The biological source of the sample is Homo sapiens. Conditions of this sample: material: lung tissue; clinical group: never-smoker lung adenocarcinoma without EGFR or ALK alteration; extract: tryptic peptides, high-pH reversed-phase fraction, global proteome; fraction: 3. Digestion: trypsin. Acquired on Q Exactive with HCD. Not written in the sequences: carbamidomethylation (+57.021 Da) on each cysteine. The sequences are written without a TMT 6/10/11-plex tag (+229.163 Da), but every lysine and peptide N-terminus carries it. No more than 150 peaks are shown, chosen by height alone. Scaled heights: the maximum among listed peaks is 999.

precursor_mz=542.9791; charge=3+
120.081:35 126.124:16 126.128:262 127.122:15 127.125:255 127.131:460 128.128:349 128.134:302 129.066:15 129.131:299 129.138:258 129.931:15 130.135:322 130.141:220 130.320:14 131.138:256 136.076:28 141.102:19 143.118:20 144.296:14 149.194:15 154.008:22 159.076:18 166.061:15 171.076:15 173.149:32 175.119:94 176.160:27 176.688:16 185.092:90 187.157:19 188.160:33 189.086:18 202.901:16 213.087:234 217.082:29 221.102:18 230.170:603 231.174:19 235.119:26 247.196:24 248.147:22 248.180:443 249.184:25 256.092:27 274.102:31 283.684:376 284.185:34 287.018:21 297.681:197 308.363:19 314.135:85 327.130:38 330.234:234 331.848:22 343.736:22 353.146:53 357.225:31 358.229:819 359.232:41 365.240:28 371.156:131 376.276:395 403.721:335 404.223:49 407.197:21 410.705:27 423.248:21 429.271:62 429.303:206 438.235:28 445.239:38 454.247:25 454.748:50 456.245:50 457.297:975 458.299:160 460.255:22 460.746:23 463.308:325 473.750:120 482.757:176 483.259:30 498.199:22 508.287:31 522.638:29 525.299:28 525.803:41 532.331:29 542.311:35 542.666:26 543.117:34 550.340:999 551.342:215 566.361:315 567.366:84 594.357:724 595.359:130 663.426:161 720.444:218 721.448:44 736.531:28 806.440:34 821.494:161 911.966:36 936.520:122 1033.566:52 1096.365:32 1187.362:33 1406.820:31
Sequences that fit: {"QVHPDTGISSK": "99%"}
Elemental formula: C65[13C]8H121N17[15N]2O22; Monoisotopic mass: 1625.9143 Da; Matched intensity: 84%; Bonds covered: 10 of 10; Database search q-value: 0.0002
Assigned peaks: reporter ion (126.124), reporter ion (126.128), reporter ion (127.122), reporter ion (127.125), reporter ion (127.131), reporter ion (128.128), reporter ion (128.134), reporter ion (129.131), reporter ion (129.138), reporter ion (130.135), reporter ion (130.141), reporter ion (131.138), internal TG (159.076), internal PD-CO (185.092), internal DT-CO (189.086), internal PD (213.087), internal DT (217.082), whole tag (230.170), whole tag M+1 (231.174), internal HP (235.119), internal DTG-H2O (256.092), internal DTG (274.102), b3++ (297.681), internal PDT (314.135), a1 (330.234), b1 (358.229), b1 M+1 (359.232), internal PDTG (371.156), y1 (376.276), b5++ (403.721), b5++ M+1 (404.223), a2 (429.303), b6-H2O++ (445.239), b6++ (454.247), b2 (457.297), b2 M+1 (458.299), y7-NH3++ (460.255), y2 (463.308), b7-H2O++ (473.750), b7++ (482.757), b7++ M+1 (483.259), y8-H2O++ (508.287), y3-H2O (532.331), y3 (550.340), y3 M+1 (551.342), a3 (566.361), a3 M+1 (567.366), b3 (594.357), b3 M+1 (595.359), y4 (663.426), y5 (720.444), y5 M+1 (721.448), b5 (806.440), y6 (821.494), y7 (936.520), y8 (1033.566)